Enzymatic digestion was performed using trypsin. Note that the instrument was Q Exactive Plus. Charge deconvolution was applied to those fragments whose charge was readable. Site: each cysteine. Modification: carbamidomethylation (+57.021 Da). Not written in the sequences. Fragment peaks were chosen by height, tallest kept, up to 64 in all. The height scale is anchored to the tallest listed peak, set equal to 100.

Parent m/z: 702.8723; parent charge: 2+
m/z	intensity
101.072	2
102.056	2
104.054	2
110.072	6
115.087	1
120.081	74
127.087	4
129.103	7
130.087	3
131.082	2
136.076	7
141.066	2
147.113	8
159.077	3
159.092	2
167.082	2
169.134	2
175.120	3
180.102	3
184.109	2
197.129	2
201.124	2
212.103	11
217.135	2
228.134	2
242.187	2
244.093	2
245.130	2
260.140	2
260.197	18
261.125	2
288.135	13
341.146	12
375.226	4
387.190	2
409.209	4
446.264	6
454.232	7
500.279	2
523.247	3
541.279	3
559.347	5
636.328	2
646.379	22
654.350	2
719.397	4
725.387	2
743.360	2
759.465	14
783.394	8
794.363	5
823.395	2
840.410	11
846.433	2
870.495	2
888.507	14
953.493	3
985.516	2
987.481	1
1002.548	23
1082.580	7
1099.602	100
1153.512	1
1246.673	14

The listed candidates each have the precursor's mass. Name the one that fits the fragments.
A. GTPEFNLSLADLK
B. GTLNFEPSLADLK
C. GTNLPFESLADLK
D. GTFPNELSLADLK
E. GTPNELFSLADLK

D fits best. For the b and y ions, the match counts are 9 for A, 8 for B, 8 for C, 12 for D and 8 for E.

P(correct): 99%
Assigned peaks: 102.056 Imm-E, 120.081 Imm-F, 129.103 y1-H2O, 130.087 y1-NH3, 131.082 a2, 141.066 b2-H2O, 147.113 y1, 159.077 b2, 184.109 PN-CO internal, 201.124 LS internal, 212.103 PN internal, 217.135 FP-CO internal, 242.187 y2-H2O, 244.093 NE internal, 245.130 FP internal, 260.197 y2, 288.135 b3-H2O, 341.146 PNE internal, 375.226 y3, 387.190 SLAD internal, 446.264 y4, 454.232 PNEL internal, 559.347 y5, 646.379 y6, 654.350 PNELSL internal, 759.465 y7, 870.495 y8-H2O, 888.507 y8, 985.516 y9-NH3, 1002.548 y9, 1082.580 y10-NH3, 1099.602 y10, 1246.673 y11